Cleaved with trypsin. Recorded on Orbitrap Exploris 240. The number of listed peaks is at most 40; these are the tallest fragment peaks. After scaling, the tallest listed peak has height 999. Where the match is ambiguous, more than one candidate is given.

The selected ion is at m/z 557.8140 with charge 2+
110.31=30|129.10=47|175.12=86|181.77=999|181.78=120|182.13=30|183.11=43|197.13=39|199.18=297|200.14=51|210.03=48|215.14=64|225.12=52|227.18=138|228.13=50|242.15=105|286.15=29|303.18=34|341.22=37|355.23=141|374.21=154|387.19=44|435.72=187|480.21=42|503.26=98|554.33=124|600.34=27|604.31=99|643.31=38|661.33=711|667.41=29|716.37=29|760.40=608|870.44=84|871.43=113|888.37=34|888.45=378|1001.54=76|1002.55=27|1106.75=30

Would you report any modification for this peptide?
No modification to report.

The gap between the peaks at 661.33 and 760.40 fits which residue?
That is a gap of 99.07, so it matches valine (V) (residue mass 99.07).

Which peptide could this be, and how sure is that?
ILQVGTEAQR, secure

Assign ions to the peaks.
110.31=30 [none]|129.10=47 [none]|175.12=86 [y1]|181.77=999 [none]|181.78=120 [none]|182.13=30 [none]|183.11=43 [none]|197.13=39 [none]|199.18=297 [a2]|200.14=51 [internal QV-CO]|210.03=48 [none]|215.14=64 [none]|225.12=52 [none]|227.18=138 [b2]|228.13=50 [internal QV]|242.15=105 [internal LQ]|286.15=29 [y2-NH3]|303.18=34 [y2]|341.22=37 [internal LQV]|355.23=141 [b3]|374.21=154 [y3]|387.19=44 [internal VGTE]|435.72=187 [y8-H2O^2]|480.21=42 [none]|503.26=98 [y4]|554.33=124 [none]|600.34=27 [none]|604.31=99 [y5]|643.31=38 [y6-H2O]|661.33=711 [y6]|667.41=29 [none]|716.37=29 [none]|760.40=608 [y7]|870.44=84 [y8-H2O]|871.43=113 [y8-NH3]|888.37=34 [none]|888.45=378 [y8]|1001.54=76 [y9]|1002.55=27 [none]|1106.75=30 [none]

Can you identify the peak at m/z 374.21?
The peak at m/z 374.21 is assigned to y3, which represents the last 3 residues (AQR), charge 1+.